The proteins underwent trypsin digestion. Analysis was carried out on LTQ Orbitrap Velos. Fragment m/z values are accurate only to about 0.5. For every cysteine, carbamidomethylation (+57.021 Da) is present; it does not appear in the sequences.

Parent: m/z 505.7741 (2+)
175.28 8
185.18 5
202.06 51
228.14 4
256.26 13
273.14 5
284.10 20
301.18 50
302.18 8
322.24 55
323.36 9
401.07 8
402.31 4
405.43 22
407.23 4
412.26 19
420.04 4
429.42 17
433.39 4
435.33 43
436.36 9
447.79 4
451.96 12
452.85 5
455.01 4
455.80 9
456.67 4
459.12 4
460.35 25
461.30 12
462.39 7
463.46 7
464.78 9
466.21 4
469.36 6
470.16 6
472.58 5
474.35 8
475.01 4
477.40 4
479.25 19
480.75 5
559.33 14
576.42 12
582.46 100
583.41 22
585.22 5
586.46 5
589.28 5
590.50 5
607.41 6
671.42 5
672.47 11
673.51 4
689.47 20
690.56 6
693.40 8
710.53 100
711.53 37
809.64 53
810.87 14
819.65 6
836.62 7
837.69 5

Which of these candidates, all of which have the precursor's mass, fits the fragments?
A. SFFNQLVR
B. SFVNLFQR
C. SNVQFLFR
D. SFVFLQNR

SNVQFLFR, option C.

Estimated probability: 99%
Fragment annotation: 175.28 is y1, 185.18 is b2-NH3, 202.06 is b2, 284.10 is b3-NH3, 301.18 is b3, 322.24 is y2, 405.43 is y6++, 412.26 is b4-NH3, 429.42 is b4, 435.33 is y3, 436.36 is y3 13C, 559.33 is b5-NH3, 576.42 is b5, 582.46 is y4, 583.41 is y4 13C, 671.42 is b6-H2O, 672.47 is b6-NH3, 673.51 is b6-NH3 13C, 689.47 is b6, 690.56 is b6 13C, 710.53 is y5, 711.53 is y5 13C, 809.64 is y6, 836.62 is b7